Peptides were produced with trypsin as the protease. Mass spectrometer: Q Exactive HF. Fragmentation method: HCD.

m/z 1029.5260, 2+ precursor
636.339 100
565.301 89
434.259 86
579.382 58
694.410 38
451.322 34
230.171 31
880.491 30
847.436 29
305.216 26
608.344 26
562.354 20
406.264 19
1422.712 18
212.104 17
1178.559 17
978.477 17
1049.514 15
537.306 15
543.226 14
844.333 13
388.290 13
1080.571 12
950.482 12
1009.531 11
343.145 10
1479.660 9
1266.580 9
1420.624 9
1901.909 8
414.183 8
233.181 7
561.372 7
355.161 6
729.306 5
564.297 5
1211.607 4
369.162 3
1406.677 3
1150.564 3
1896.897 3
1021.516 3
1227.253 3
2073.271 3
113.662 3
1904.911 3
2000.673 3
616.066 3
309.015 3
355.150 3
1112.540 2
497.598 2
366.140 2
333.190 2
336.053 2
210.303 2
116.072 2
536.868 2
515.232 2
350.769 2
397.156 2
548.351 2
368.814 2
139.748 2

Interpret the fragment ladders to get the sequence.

Precursor m/z 1029.5260 at 2+ works out to 2057.037 Da neutral mass.

The y ladder begins at 19.018 (water plus a proton) and is read from the C-terminus:
y1 451.322: +432.304 = K(+304.21)
y2 579.382: +128.060 = Q
y3 694.410: +115.028 = D
y4 880.491: +186.081 = W
y5 1009.531: +129.040 = E
y6 1080.571: +71.040 = A
y7 1211.607: +131.036 = M
y9 1422.712: +211.105 = a gap consistent with N + P
MH+ exceeds the last y ion by 635.33, corresponding to unidentified residues

Reading from the N-terminal end, the b series starts at a proton (1.007):
b1 434.259: +433.252 = E with the terminal +304.21
b2 565.301: +131.042 = M
b3 636.339: +71.038 = A
b5 847.436: +211.097 = a gap consistent with N + P
b6 978.477: +131.041 = M
b7 1049.514: +71.037 = A
b8 1178.559: +129.045 = E
b10 1479.660: +301.101 = a gap consistent with D + W
From the last b ion to the whole peptide (MH+, less water): 560.37 = a gap consistent with K(+304.21) + Q

Reading, N- to C-terminus: (tmtpro)-EMA[211.097 Da]MAEWDQK(tmtpro) (unresolved stretches are given as masses).

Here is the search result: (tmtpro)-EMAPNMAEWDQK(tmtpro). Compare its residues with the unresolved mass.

211.097 = PN (calculated 211.096)
Peptide mass: 2057.021 Da (calculated).

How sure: confident
Annotation: 212.104 -> internal-PN; 305.216 -> cleaved tag; 343.145 -> internal-PNM; 406.264 -> a1; 414.183 -> internal-MAPN; 434.259 -> b1; 451.322 -> y1; 537.306 -> a2; 543.226 -> internal-PNMAE; 561.372 -> y2-H2O; 562.354 -> y2-NH3; 565.301 -> b2; 579.382 -> y2; 608.344 -> a3; 636.339 -> b3; 694.410 -> y3; 729.306 -> internal-PNMAEW; 847.436 -> b5; 880.491 -> y4; 950.482 -> a6; 978.477 -> b6; 1009.531 -> y5; 1021.516 -> a7; 1049.514 -> b7; 1080.571 -> y6; 1150.564 -> a8; 1178.559 -> b8; 1211.607 -> y7; 1422.712 -> y9; 1479.660 -> b10